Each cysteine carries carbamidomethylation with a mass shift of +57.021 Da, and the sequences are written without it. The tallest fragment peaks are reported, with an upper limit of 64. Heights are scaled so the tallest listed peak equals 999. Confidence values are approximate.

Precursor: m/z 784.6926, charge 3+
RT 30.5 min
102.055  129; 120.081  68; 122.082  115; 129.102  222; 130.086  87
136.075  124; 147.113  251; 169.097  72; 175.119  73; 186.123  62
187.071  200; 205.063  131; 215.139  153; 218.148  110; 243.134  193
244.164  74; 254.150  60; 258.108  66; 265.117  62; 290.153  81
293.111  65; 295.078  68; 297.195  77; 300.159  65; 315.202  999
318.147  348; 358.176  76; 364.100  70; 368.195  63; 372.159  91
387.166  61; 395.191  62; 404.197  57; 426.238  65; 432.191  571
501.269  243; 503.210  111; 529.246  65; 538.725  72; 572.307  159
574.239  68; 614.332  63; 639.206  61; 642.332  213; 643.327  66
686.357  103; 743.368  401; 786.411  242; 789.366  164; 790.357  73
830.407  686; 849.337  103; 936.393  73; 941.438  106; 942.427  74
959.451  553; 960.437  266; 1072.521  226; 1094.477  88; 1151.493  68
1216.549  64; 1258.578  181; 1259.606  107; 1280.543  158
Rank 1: M[Oxidation]GINPIMM[Dioxidation]SAGELESGNAGEPAK
Confidence: 0.75
Next best: M[Oxidation]GINPIM[Dioxidation]MSAGELESGNAGEPAK, probability 0.15
Neutral mass: 2351.056 Da
Assigned peaks, taking the likeliest candidate: 147.11 is y1; 218.15 is y2; 315.20 is y3; 501.27 is y5; 572.31 is y6; 686.36 is y7; 743.37 is y8; 830.41 is y9; 959.45 is y10; 1072.52 is y11; 1258.58 is y13; 790.36 is y16^2+; 205.06 is b2; 318.15 is b3; 432.19 is b4; 529.25 is b5; 642.33 is b6; 936.39 is b8; 1094.48 is b10; 1151.49 is b11; 1280.54 is b12; 129.10 is y1-H2O; 130.09 is y1-NH3; 297.20 is y3-H2O; 426.24 is y4-H2O; 941.44 is y10-H2O; 942.43 is y10-NH3; 254.15 is b3-CH4SO; 368.20 is b4-CH4SO; 290.15 is a3; 404.20 is a4; 614.33 is a6; 169.10 is internal PA; 187.07 is internal GE; 215.14 is internal EL-CO; 243.13 is internal EL; 258.11 is internal AGE; 295.08 is internal MM[Dioxidation]; 300.16 is internal GEL; 102.06 is E immonium

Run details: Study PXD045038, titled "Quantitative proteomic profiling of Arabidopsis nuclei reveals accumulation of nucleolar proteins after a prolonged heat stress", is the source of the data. Sample from Arabidopsis thaliana. Sample conditions: strain: Col-0; material: seedling nuclei; time: 15-day-old seedlings; medium: MS medium with 1% sucrose; extract: nuclear protein extract. Digestion protease: trypsin. For these measurements the instrument was Q Exactive Plus.